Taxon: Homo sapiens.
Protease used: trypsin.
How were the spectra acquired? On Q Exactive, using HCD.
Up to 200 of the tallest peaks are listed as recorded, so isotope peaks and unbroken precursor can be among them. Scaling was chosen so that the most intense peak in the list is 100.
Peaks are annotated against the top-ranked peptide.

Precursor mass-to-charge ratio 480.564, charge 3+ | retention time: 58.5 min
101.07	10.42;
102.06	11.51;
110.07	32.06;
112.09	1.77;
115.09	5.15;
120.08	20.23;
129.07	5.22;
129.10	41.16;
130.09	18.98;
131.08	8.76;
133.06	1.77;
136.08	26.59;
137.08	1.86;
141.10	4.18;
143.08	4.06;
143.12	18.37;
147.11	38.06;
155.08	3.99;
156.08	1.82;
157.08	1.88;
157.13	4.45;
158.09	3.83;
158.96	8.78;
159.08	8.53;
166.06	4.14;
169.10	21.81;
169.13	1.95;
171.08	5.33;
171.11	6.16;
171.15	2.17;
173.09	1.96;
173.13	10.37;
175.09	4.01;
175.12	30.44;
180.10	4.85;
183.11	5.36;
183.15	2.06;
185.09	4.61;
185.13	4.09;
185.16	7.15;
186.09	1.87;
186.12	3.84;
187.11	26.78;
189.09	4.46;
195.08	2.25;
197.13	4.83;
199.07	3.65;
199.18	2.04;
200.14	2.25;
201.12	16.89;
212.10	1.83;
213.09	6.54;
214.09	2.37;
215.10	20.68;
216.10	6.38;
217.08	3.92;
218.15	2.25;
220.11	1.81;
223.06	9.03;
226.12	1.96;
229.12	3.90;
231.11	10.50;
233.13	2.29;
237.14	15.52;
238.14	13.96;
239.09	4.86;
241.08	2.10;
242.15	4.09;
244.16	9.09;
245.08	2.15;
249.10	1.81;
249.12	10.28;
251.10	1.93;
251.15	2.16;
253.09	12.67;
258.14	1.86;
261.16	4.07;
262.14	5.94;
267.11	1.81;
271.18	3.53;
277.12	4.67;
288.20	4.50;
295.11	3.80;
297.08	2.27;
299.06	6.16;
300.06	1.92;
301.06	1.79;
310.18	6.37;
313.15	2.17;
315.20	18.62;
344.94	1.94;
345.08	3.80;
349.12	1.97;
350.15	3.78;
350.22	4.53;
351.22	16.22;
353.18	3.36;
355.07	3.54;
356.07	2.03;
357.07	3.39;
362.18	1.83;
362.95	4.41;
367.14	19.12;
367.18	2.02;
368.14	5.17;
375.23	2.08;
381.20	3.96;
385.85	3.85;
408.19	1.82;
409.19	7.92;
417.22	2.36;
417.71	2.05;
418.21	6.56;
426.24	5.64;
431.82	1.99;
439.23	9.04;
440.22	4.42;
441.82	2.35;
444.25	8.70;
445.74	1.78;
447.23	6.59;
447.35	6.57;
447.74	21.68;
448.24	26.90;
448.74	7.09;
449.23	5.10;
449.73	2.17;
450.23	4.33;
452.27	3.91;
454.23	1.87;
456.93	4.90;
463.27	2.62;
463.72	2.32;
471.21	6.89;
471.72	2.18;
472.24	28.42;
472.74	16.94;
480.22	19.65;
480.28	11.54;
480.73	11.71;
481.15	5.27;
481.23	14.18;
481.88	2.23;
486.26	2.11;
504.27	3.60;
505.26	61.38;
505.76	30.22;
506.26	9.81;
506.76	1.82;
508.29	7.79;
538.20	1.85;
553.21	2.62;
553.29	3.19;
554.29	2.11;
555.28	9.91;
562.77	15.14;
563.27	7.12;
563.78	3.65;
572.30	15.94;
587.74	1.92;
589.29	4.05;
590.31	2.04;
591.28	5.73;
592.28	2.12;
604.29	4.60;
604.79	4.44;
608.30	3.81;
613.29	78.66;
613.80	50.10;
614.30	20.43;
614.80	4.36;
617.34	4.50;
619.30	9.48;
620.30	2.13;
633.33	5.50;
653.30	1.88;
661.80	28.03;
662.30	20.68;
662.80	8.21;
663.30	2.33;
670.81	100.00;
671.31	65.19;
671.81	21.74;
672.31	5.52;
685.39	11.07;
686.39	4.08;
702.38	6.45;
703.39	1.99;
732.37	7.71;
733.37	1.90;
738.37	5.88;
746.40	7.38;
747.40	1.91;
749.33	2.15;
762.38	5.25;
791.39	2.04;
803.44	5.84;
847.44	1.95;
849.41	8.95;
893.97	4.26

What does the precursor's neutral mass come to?
The calculation (m/z − 1.00728) × 3 returns 1438.670 Da.

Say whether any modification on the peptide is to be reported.
No, nothing to report.

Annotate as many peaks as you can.
175.12,y(1)
288.20,y(2)
508.29,y(4)
738.37,y(6)
447.74,y(7)^2
505.26,y(8)^2
562.77,y(9)^2
613.29,y(10)^2
670.81,y(11)^2
215.10,b(2)
158.09,y(1)-NH3
271.18,y(2)-NH3
439.23,y(7)-NH3^2
604.29,y(10)-H2O^2
661.80,y(11)-H2O^2
187.11,a(2)
102.06,E immonium
112.09,R-NH3 immonium
136.08,Y immonium
137.08,Y immonium 13C
505.76,y(8)^2 13C
506.26,y(8)^2 13C2
506.76,y(8)^2 13C3
563.27,y(9)^2 13C
563.78,y(9)^2 13C2
604.79,y(10)-H2O^2 13C
613.80,y(10)^2 13C
614.30,y(10)^2 13C2
614.80,y(10)^2 13C3
662.30,y(11)-H2O^2 13C
662.80,y(11)-H2O^2 13C2
671.31,y(11)^2 13C
671.81,y(11)^2 13C2
672.31,y(11)^2 13C3

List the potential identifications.
VDTDDRTEGYLR, firm, 99%
Apparently also in the isolation window: EFIQEPAK (2+), giving y(1) 147.11, y(2) 218.15, b(2) 277.12, y(3) 315.20, y(4) 444.25, y(5) 572.30, y(6) 685.39